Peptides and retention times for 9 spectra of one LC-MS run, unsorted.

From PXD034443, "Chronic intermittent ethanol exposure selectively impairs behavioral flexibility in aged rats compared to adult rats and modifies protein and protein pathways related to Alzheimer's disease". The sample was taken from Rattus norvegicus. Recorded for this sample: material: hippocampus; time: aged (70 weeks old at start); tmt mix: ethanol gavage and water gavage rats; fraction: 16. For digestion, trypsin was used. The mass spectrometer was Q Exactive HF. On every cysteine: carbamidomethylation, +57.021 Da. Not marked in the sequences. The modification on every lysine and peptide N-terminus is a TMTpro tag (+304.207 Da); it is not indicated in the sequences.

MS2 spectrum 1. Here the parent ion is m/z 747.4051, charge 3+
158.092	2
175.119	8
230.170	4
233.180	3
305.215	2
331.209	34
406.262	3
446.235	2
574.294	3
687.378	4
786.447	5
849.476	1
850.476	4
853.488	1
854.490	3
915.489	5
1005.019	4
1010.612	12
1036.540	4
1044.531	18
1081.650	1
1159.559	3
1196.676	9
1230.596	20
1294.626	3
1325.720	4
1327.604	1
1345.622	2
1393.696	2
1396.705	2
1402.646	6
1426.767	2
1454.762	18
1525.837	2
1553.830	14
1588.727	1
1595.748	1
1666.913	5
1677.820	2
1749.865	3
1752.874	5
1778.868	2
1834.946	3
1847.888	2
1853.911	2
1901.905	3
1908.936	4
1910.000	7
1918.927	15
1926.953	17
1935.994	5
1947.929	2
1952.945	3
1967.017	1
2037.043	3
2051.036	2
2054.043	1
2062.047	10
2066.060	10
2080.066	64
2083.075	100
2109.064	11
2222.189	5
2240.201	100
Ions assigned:
175.119 y1 +R
331.209 y3 +GV
446.235 y4 +D
574.294 y5 +Q
687.378 y6 +I
786.447 y7 +V
915.489 y8 +E
1044.531 y9 +E
1159.559 y10 +D
1230.596 y11 +A
1345.622 y12 +D
1402.646 y13 +G
1834.946 y14 +K
406.262 b1 +T
1010.612 b4 +KGD
1081.650 b5 +A
1196.676 b6 +D
1325.720 b7 +E
1454.762 b8 +E
1553.830 b9 +V
1666.913 b10 +I
1910.000 b12 +QD
1967.017 b13 +G
158.092 y1-NH3
1327.604 y12-H2O
1426.767 a8
1525.837 a9
2240.201 prec
305.215 whole tag
Peptide candidates:
  TKGDADEEVIQDGVR, 0.99
Elution time: 42.4 minutes

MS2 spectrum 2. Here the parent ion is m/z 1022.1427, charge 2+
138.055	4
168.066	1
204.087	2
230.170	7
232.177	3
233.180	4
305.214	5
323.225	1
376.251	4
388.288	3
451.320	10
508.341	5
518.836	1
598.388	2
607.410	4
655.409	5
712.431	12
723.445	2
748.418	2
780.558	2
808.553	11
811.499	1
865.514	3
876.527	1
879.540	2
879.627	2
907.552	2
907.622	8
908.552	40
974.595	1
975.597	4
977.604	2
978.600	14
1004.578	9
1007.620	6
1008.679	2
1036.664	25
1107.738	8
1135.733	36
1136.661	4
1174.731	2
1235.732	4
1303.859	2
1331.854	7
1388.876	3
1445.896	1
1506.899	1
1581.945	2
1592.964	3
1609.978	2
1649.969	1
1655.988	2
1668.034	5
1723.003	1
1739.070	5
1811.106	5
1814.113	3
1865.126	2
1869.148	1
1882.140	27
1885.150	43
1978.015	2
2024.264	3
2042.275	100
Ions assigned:
451.320 y1 +K
598.388 y2 +F
655.409 y3 +G
712.431 y4 +G
811.499 y5 +V
908.552 y6 +P
1007.620 y7 +V
1136.661 y8 +E
1235.732 y9 +V
1668.034 y10 +K
376.251 b1 +A
808.553 b2 +K
907.622 b3 +V
1036.664 b4 +E
1135.733 b5 +V
1331.854 b7 +PV
1388.876 b8 +G
1445.896 b9 +G
723.445 b9(2+)
1592.964 b10 +F
780.558 a2
879.627 a3
1107.738 a5
1303.859 a7
305.214 whole tag
Peptide candidates:
  AKVEVPVGGFK, 0.99
Elution time: 61.7 minutes

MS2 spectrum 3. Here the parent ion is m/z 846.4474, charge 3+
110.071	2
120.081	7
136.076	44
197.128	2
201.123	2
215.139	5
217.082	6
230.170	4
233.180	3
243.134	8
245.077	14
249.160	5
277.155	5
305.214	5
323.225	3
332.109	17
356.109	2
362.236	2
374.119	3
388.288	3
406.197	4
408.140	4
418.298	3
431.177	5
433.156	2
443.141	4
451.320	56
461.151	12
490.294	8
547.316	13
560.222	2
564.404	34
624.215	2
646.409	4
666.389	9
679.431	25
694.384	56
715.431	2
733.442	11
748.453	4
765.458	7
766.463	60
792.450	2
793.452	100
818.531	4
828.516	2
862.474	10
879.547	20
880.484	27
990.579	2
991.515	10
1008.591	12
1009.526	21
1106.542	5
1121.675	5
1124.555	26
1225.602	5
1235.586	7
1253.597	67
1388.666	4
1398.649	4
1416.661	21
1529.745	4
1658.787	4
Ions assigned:
451.320 y1 +K
564.404 y2 +I
679.431 y3 +D
766.463 y4 +S
879.547 y5 +I
1008.591 y6 +E
1121.675 y7 +L
362.236 b1 +G
490.294 b2 +Q
547.316 b3 +G
694.384 b4 +F
793.452 b5 +V
880.484 b6 +S
1009.526 b7 +E
1124.555 b8 +D
1253.597 b9 +E
1416.661 b10 +Y
1529.745 b11 +L
1658.787 b12 +E
748.453 y4-H2O
990.579 y6-H2O
862.474 b6-H2O
991.515 b7-H2O
1106.542 b8-H2O
1235.586 b9-H2O
1398.649 b10-H2O
666.389 a4
765.458 a5
1225.602 a9
1388.666 a10
201.123 int(IS)
215.139 int(LE-CO)
217.082 int(SE)
243.134 int(LE)
245.077 int(ED)
249.160 int(YL-CO)
277.155 int(YL)
332.109 int(SED)
356.109 int(EDE-H2O)
374.119 int(EDE)
406.197 int(EYL)
408.140 int(DEY)
431.177 int(VSED)
461.151 int(SEDE)
120.081 imm. F
136.076 imm. Y
305.214 whole tag
Peptide candidates:
  GQGFVSEDEYLEISDIK, 0.99
Elution time: 85.4 minutes

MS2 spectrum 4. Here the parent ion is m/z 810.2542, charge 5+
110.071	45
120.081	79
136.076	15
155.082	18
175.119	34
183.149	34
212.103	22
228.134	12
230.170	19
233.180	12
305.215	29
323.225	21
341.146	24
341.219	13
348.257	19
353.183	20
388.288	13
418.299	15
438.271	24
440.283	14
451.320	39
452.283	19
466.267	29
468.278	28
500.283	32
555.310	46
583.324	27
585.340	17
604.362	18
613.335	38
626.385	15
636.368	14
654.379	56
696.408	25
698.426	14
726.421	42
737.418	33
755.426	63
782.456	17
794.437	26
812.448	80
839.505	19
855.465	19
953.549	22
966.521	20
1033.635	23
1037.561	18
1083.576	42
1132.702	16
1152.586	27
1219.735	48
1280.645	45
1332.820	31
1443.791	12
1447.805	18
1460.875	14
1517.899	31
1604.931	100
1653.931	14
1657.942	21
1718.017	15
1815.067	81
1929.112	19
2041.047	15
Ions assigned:
175.119 y1 +R
500.283 y4 +PLD
1033.635 y6 +TK
1132.702 y7 +V
1219.735 y8 +S
1332.820 y9 +L
1460.875 y10 +Q
1517.899 y11 +G
1604.931 y12 +S
1718.017 y13 +I
1815.067 y14 +P
1929.112 y15 +N
468.278 b1 +Y
555.310 b2 +S
654.379 b3 +V
755.426 b4 +T
812.448 b5 +G
966.521 b7 +PG
1037.561 b8 +A
1152.586 b9 +D
1280.645 b10 +Q
636.368 b3-H2O
737.418 b4-H2O
794.437 b5-H2O
440.283 a1
626.385 a3
155.082 int(GP)
212.103 int(NP)
228.134 int(IN)
341.146 int(DQP)
341.219 int(IIN)
353.183 int(PPTG)
438.271 int(IINP)
466.267 int(PPTGI)
613.335 int(PPTGIF)
120.081 imm. F
136.076 imm. Y
305.215 whole tag
Peptide candidates:
  YSVTGPGADQPPTGIFIINPISGQLSVTKPLDR, 0.99
Elution time: 94.9 minutes

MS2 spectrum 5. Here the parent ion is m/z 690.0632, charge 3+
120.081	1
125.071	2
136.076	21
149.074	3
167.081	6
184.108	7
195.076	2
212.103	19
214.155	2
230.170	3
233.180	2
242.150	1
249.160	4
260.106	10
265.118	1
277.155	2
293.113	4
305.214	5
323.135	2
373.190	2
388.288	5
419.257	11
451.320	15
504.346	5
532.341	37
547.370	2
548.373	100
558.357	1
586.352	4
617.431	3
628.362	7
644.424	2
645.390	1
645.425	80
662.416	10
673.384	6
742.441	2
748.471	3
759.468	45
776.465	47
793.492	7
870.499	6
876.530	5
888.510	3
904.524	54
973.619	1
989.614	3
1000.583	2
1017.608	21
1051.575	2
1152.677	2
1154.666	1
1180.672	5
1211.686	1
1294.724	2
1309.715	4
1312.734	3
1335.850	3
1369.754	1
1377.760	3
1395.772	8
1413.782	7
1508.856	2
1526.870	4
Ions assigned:
451.320 y1 +K
548.373 y2 +P
662.416 y3 +N
759.468 y4 +P
888.510 y5 +E
1051.575 y6 +Y
419.257 b1 +N
532.341 b2 +I
645.425 b3 +L
776.465 b4 +M
904.524 b5 +Q
1017.608 b6 +L
1180.672 b7 +Y
1309.715 b8 +E
645.390 y3-NH3
742.441 y4-NH3
870.499 y5-H2O
1000.583 b6-NH3
504.346 a2
617.431 a3
748.471 a4
876.530 a5
989.614 a6
1152.677 a7
184.108 int(PN-CO)
212.103 int(PN)
214.155 int(QL-CO)
242.150 int(QL)
249.160 int(LY-CO)
260.106 int(MQ)
265.118 int(YE-CO)
277.155 int(LY)
293.113 int(YE)
373.190 int(LMQ)
136.076 imm. Y
305.214 whole tag
Peptide candidates:
  NILMQLYEPNPK, 0.99
Elution time: 84.6 minutes

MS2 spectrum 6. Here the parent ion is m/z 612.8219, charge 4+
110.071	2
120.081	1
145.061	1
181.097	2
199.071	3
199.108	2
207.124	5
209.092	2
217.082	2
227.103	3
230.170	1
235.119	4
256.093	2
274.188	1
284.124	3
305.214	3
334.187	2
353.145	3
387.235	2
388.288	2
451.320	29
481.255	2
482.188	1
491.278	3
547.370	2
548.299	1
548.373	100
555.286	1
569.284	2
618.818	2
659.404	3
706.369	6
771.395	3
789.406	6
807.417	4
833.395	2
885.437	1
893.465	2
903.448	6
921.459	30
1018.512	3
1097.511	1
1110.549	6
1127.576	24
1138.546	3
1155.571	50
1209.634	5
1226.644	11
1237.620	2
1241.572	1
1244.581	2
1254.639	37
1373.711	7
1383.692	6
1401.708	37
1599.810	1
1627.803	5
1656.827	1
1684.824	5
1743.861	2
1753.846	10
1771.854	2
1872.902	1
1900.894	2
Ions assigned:
451.320 y1 +K
548.373 y2 +P
491.278 b2 +GE
548.299 b3 +G
706.369 b5 +GT
807.417 b6 +T
921.459 b7 +N
1018.512 b8 +P
1155.571 b9 +H
1254.639 b10 +V
1401.708 b11 +F
1627.803 b13 +PE
1684.824 b14 +G
1771.854 b15 +S
1900.894 b16 +E
659.404 y3-H2O
789.406 b6-H2O
903.448 b7-H2O
1138.546 b9-NH3
569.284 b9-H2O(2+)
1237.620 b10-NH3
618.818 b10-H2O(2+)
1383.692 b11-H2O
1753.846 b15-H2O
893.465 a7
1127.576 a9
1226.644 a10
1373.711 a11
1599.810 a13
1656.827 a14
1743.861 a15
1872.902 a16
145.061 int(GS)
199.071 int(SE-H2O)
199.108 int(PE-CO)
207.124 int(PH-CO)
209.092 int(PE-H2O)
217.082 int(SE)
227.103 int(PE)
235.119 int(PH)
284.124 int(PEG)
334.187 int(PHV)
481.255 int(PHVF)
110.071 imm. H
120.081 imm. F
305.214 whole tag
Peptide candidates:
  GEGGTTNPHVFPEGSEPK, 0.99
Elution time: 42.4 minutes

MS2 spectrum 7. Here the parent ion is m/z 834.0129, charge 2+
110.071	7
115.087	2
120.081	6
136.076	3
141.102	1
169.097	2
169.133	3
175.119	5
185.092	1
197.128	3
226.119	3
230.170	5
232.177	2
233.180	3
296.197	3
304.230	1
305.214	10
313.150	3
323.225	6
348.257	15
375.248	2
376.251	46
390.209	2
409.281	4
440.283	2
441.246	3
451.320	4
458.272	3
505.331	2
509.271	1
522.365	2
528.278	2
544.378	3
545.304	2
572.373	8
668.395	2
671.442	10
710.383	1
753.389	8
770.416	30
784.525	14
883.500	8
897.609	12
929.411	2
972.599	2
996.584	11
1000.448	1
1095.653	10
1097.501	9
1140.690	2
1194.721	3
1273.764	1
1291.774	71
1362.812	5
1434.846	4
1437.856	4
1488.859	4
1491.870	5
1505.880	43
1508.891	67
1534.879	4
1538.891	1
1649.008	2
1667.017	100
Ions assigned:
175.119 y1 +R
458.272 y4 +PVS
545.304 y5 +S
770.416 y7 +PQ
883.500 y8 +I
996.584 y9 +L
1095.653 y10 +V
1194.721 y11 +V
1291.774 y12 +P
376.251 b1 +A
572.373 b3 +PV
671.442 b4 +V
784.525 b5 +L
897.609 b6 +I
441.246 y4-NH3
528.278 y5-NH3
753.389 y7-NH3
1273.764 y12-H2O
348.257 a1
544.378 a3
1667.017 prec
169.133 int(PV-CO)
185.092 int(SP)
197.128 int(PV)
226.119 int(PQ)
296.197 int(PVV)
313.150 int(PQS)
409.281 int(PVVL)
509.271 int(PQSPV)
522.365 int(PVVLI)
305.214 whole tag
Peptide candidates:
  APVVLIPQSPVSR, 0.99
Elution time: 74.7 minutes

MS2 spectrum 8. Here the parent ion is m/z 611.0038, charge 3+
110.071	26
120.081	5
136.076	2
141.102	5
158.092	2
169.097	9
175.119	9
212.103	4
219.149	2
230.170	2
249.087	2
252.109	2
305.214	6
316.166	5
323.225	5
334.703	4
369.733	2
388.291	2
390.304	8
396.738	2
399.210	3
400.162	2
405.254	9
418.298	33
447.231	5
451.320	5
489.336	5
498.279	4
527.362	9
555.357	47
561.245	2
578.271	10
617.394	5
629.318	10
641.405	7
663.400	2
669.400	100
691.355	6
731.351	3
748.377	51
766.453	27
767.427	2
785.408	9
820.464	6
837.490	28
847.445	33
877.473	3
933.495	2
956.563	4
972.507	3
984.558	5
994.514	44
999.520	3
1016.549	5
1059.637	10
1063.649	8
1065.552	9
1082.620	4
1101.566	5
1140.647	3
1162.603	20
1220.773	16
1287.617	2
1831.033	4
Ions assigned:
175.119 y1 +R
447.231 y4 +GNT
578.271 y5 +M
691.355 y6 +I
748.377 y7 +G
847.445 y8 +V
994.514 y9 +F
1065.552 y10 +A
1162.603 y11 +P
418.298 b1 +I
555.357 b2 +H
669.400 b3 +N
766.453 b4 +P
837.490 b5 +A
984.558 b6 +F
1140.647 b8 +VG
158.092 y1-NH3
561.245 y5-NH3
731.351 y7-NH3
820.464 b5-NH3
390.304 a1
527.362 a2
641.405 a3
956.563 a6
141.102 int(PA-CO)
169.097 int(PA)
212.103 int(NP)
252.109 int(HN)
316.166 int(PAF)
110.071 imm. H
120.081 imm. F
305.214 whole tag
Peptide candidates:
  IHNPAFVGIMGNTR, 0.99
Elution time: 58.0 minutes

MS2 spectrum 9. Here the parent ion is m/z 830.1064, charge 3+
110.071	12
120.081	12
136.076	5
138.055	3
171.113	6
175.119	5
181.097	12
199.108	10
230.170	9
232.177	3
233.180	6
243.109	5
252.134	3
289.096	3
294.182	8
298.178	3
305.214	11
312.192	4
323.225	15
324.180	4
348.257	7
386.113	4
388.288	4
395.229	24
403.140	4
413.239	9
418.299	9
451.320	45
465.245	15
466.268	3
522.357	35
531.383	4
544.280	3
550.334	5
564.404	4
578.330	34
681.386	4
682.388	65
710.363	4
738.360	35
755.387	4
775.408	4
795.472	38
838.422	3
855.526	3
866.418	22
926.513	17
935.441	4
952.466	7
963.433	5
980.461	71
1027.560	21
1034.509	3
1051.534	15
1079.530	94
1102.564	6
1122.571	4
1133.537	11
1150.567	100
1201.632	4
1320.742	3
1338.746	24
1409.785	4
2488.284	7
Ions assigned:
451.320 y1 +K
522.357 y2 +A
682.388 y3 +C
795.472 y4 +L
926.513 y5 +M
1027.560 y6 +T
1338.746 y9 +PTL
1409.785 y10 +A
465.245 b1 +C
578.330 b2 +I
738.360 b3 +C
866.418 b4 +Q
980.461 b5 +N
1079.530 b6 +V
1150.567 b7 +A
1320.742 y9-H2O
963.433 b5-NH3
1133.537 b7-NH3
550.334 a2
710.363 a3
838.422 a4
952.466 a5
1051.534 a6
1122.571 a7
171.113 int(VA)
181.097 int(PT-H2O)
199.108 int(PT)
243.109 int(QN)
289.096 int(CQ)
294.182 int(PTL-H2O)
312.192 int(PTL)
403.140 int(CQN)
413.239 int(PTLT)
544.280 int(PTLTM)
305.214 whole tag
Peptide candidates:
  CICQNVAPTLTMLCAK, 0.99
Elution time: 82.5 minutes